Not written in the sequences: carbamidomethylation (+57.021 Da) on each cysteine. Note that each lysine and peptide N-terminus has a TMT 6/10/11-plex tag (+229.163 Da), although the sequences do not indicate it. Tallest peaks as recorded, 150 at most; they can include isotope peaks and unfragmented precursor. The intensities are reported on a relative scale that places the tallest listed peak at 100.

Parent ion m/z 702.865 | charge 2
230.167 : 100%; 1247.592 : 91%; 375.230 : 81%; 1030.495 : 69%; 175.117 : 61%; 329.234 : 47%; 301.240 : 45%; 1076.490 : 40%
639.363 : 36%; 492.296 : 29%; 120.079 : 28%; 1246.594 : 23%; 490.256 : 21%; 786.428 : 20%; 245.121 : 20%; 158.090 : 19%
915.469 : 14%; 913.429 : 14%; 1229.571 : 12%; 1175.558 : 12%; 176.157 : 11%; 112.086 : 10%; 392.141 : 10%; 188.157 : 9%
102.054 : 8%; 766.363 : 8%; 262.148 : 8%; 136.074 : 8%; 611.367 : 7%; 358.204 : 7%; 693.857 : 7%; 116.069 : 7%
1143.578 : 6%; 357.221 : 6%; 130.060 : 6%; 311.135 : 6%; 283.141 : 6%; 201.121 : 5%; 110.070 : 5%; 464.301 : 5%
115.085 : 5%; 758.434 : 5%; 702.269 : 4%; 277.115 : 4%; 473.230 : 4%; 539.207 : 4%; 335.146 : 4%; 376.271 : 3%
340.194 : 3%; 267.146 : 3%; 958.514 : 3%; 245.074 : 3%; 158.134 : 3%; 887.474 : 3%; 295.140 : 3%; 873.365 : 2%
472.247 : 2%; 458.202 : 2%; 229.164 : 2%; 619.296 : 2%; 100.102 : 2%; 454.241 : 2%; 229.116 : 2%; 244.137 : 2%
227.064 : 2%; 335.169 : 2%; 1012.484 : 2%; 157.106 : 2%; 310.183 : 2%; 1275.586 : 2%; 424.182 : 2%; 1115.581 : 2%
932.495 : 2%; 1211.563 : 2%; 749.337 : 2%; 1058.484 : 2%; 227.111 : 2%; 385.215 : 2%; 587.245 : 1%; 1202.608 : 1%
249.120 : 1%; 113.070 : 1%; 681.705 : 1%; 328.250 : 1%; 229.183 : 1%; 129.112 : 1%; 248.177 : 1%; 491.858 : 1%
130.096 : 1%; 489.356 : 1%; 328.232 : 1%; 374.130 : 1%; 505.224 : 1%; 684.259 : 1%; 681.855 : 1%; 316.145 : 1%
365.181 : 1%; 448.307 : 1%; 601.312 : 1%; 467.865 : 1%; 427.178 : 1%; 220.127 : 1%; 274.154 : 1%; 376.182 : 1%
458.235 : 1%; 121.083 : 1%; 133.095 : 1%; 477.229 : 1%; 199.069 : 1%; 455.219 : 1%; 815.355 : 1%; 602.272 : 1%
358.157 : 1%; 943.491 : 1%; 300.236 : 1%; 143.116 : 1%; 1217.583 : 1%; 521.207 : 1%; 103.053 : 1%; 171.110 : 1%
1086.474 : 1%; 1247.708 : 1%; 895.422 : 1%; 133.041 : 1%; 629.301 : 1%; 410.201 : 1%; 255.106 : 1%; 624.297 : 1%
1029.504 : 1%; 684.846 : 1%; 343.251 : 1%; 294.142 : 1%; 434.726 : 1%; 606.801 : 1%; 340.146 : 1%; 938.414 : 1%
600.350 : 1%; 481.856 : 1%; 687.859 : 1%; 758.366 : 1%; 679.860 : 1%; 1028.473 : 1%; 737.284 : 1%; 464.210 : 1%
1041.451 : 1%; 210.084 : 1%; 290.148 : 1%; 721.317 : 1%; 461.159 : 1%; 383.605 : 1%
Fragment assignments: 175.117 y1+ +R, 262.148 y2+ +S, 375.230 y3+ +L, 490.256 y4+ +D, 619.296 y5+ +E, 766.363 y6+ +F, 913.429 y7+ +F, 1076.490 y8+ +Y, 329.234 b1+ +V, 492.296 b2+ +Y, 639.363 b3+ +F, 786.428 b4+ +F, 915.469 b5+ +E, 1030.495 b6+ +D, 1143.578 b7+ +L, 157.106 y1-H2O+, 158.090 y1-NH3+, 244.137 y2-H2O+, 245.121 y2-NH3+, 357.221 y3-H2O+, 358.204 y3-NH3+, 472.247 y4-H2O+, 473.230 y4-NH3+, 602.272 y5-NH3+, 749.337 y6-NH3+, 895.422 y7-H2O+, 1058.484 y8-H2O+, 1012.484 b6-H2O+, 301.240 a1+, 464.301 a2+, 611.367 a3+, 758.434 a4+, 887.474 a5+, 1115.581 a7+, 693.857 p-H2O++, 201.121 LS internal, 227.064 ED-H2O internal, 229.116 DL internal, 245.074 ED internal, 249.120 FE-CO internal, 267.146 FF-CO internal, 277.115 FE internal, 283.141 YF-CO internal, 295.140 FF internal, 311.135 YF internal, 316.145 DLS internal, 340.146 EDL-H2O internal, 358.157 EDL internal, 374.130 FED-H2O internal, 392.141 FED internal, 424.182 FFE internal, 458.202 YFF internal, 505.224 FEDL internal, 539.207 FFED internal, 587.245 YFFE internal, 102.054 immonium E, 112.086 immonium R-NH3, 120.079 immonium F, 129.112 immonium R, 136.074 immonium Y, 230.167 intact tag, 121.083 immonium F M+1
Call: VYFFEDLSR, probability 99%
Cleavages seen: 8 of 8 | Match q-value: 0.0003 | Taxon: Nematostella vectensis | Observed mass: 1403.715 Da

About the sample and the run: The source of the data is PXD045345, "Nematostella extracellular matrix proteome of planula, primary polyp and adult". Organism: Nematostella vectensis. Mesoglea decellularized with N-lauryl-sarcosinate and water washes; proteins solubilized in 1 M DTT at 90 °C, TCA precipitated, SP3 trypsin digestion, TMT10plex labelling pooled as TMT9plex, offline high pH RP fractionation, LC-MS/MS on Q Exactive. Experimental condition: material: decellularized mesoglea (extracellular matrix). Cleavage enzyme: trypsin. Tandem mass spectra were obtained on Q Exactive.